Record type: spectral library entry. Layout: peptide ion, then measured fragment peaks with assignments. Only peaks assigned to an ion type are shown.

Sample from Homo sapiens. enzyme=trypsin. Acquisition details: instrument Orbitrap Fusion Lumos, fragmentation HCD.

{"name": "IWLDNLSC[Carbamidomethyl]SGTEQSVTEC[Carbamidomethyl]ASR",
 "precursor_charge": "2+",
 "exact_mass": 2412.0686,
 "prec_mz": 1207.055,
 "mass": [159.092,175.119,272.176,300.171,333.188,343.161,415.197,456.246,493.217,528.284,622.262,642.328,723.310,822.380,909.411,1020.441,1037.470,1166.513,1267.562,1324.578,1411.607,1571.647,1640.667,1658.679],
 "intensity": [316,596,534,1000,209,500,347,218,431,190,358,240,861,283,667,165,420,317,190,566,453,542,208,985],
 "label": ["imm W","y1","a2","b2","y3","internal LDN","internal WLD","internal LDNL","y4","b4","y5","b5","y6","y7","y8","y9-NH3","y9","y10","y11","y12","y13","y14","y15-H2O","y15"]}
Estimated probability: 90%

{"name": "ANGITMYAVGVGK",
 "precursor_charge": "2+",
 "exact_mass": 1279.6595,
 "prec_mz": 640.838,
 "mass": [129.103,136.076,147.113,169.061,186.088,204.135,225.099,243.109,285.156,360.225,459.294,530.331,693.395,824.437,925.485],
 "intensity": [473,195,372,194,470,458,204,1000,302,701,373,277,427,317,744],
 "label": ["y1-H2O","imm Y","y1","b2-NH3","b2","y2","b3-H2O","b3","internal NGI","y4","y5","y6","y7","y8","y9"]}
Estimated probability: 99%

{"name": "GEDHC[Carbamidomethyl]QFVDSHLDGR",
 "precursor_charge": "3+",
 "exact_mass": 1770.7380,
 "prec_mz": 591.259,
 "mass": [110.072,120.081,159.077,175.119,187.072,225.099,232.141,253.094,289.097,299.158,342.676,347.168,400.189,411.163,439.159,460.253,490.890,578.773,597.311,599.190,667.304,684.344,727.249,799.372,846.320,874.316,898.441,973.386,1045.511,1088.411,1175.445],
 "intensity": [121,168,139,192,119,277,1000,145,130,360,406,410,125,190,144,799,119,86,286,152,88,458,308,700,115,362,246,102,122,169,89],
 "label": ["imm H","imm F","a2","y1","b2","internal SH","y2","internal DH","internal C[Carbamidomethyl]Q","y5²⁺","y6²⁺","y3","y7²⁺","a4","b4","y4","y12³⁺","y10-NH3²⁺","y5","b5","y11²⁺","y6","b6","y7","a7","b7","y8","b8","y9","b9","b10"]}
Estimated probability: 90%